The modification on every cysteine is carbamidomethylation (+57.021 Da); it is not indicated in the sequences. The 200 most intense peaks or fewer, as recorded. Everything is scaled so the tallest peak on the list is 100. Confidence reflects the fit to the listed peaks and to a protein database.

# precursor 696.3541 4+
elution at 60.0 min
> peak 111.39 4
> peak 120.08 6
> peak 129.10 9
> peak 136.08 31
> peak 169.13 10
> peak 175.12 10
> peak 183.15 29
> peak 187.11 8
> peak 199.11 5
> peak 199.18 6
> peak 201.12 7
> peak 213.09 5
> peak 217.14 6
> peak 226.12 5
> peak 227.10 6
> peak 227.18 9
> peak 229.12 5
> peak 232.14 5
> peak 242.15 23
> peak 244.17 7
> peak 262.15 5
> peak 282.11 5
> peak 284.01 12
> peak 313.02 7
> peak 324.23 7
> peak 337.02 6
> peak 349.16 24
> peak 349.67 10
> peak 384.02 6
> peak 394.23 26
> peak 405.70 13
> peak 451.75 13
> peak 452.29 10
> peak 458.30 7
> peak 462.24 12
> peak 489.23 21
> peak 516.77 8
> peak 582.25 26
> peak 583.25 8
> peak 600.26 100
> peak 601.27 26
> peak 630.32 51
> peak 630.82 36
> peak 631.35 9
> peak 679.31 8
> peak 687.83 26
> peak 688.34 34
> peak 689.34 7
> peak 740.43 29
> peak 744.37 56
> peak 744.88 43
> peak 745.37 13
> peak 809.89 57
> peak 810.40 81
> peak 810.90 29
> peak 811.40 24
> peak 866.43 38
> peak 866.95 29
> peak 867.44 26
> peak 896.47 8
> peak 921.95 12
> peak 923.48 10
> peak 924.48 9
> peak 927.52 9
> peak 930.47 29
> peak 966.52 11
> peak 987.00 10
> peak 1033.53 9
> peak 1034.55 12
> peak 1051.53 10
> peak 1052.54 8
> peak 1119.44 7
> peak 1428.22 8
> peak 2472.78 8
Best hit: TPDSAQPLLQLMLDVEEDRLASQGR [0.95]
Molecular formula: C117H196N34O42S | Mass error: -3.4 ppm | Backbone bonds with an ion: 14 of 24 | Protein match: Receptor-type tyrosine-protein phosphatase R (PTPRR, Q15256) | Protein positions: 557-581 | Protein's organism: Homo sapiens | Observed mass: 2781.387 Da
Peaks accounted for: 175.12: y1; 232.14: y2; 631.35: y6; 394.23: y7^2; 451.75: y8^2; 630.32: y11^2; 687.83: y12^2; 744.37: y13^2; 809.89: y14^2; 866.43: y15^2; 930.47: y16^2; 987.00: y17^2; 199.11: b2; 600.26: b6; 810.40: b8; 923.48: b9; 1051.53: b10; 921.95: y16-NH3^2; 1034.55: y18-H2O^2; 582.25: b6-H2O; 679.31: b7-H2O; 1033.53: b10-H2O; 199.18: int LL-CO; 201.12: int LD-CO; 213.09: int PD; 227.18: int LL; 229.12: int LD; 242.15: int LQ; 324.23: int PLL; 452.29: int QPLL; 583.25: b6-H2O+i; 601.27: b6+i; 630.82: y11^2+i; 744.88: y13^2+i; 745.37: y13^2+2i; 811.40: b8+i; 924.48: b9+i; 1052.54: b10+i

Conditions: Taxonomy: Homo sapiens. The protein sample was treated with trypsin for digestion. Fragment ions were generated by HCD.